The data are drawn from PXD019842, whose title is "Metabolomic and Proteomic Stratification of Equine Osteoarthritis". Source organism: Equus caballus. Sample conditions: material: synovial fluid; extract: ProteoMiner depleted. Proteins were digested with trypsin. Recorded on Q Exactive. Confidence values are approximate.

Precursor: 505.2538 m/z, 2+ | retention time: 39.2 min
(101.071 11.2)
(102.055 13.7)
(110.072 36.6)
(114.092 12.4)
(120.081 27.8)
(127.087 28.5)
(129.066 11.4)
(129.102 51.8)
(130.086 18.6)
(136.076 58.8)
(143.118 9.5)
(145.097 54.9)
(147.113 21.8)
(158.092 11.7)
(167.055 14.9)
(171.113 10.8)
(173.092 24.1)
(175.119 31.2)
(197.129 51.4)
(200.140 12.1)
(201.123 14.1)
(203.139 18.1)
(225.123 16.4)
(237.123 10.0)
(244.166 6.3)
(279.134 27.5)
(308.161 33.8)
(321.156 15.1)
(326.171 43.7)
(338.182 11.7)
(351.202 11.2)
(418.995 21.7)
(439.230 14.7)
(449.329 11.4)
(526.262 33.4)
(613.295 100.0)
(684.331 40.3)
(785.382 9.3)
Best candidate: (pyro)-QITASSTYR - firm, 99%
Modified residues: cyclisation to pyroglutamate on the N-terminus; Molecular formula: C43H68N12O16; Calculated mass: 1008.4876 Da
Peak labels:
101.071 → immonium Q
136.076 → immonium Y
145.097 → int TA-CO
158.092 → y1-NH3+
173.092 → int TA
175.119 → y1+
197.129 → a2+
225.123 → b2+
308.161 → b3-H2O+
321.156 → y2-NH3+
326.171 → b3+
338.182 → y2+
439.230 → y3+
526.262 → y4+
613.295 → y5+
684.331 → y6+
785.382 → y7+